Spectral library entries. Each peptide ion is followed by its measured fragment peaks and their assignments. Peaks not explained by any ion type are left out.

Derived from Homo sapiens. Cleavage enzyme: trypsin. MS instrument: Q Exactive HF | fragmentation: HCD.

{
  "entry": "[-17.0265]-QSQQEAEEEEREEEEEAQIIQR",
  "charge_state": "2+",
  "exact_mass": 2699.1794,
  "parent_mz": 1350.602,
  "peak_mz": [286.15,399.23,416.26,584.23,655.27,728.44,765.38,829.90,857.48,894.43,958.94,986.53,1058.98,1115.57,1244.61,1341.60,1342.09,1373.65,1456.58,1585.62,1714.67,1972.75,2043.80,2171.86,2284.94,2526.10],
  "y": [8.5,9.1,9.4,16.1,10.5,36.2,30.9,29.8,21.5,22.3,29.5,23.7,39.2,17.6,13.3,38.4,100.0,10.4,9.7,19.0,17.2,26.3,8.6,10.6,9.3,16.7],
  "label": ["y2-NH3","y3-NH3","y3","b5","b6","y6","y12^2+","y13^2+","y7","y14^2+","y15^2+","y8","y17^2+","y9","y10","parent-H2O^2+","parent-NH3^2+","y11","b12","b13","b14","b16","b17","b18","b19","b21"]
}
Probability: 99%

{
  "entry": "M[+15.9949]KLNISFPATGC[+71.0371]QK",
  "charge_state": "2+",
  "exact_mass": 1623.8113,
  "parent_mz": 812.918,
  "peak_mz": [120.08,129.10,130.09,147.11,212.14,276.14,325.23,371.21,389.22,449.22,503.27,506.24,552.35,607.29,616.35,678.33,757.37,775.38,780.91,804.41,850.45,922.45,1009.48,1122.56,1236.61,1349.69],
  "y": [6.3,31.5,7.1,9.6,23.0,35.0,7.3,6.9,27.9,7.6,11.0,15.2,6.3,15.3,17.4,6.3,6.9,100.0,17.2,15.4,11.0,31.3,73.8,20.1,33.5,26.3],
  "label": ["Imm-F","y1-H2O","y1-NH3","y1","b2-CH4SO","b2","b3-CH4SO","b3-H2O","b3","y3","b4","y4","b5-CH4SO","y5","b5","y6","y7-H2O","y7","parent-CH4SO^2+","parent-NH3^2+","b7","y8","y9","y10","y11","y12"]
}
Probability: 99%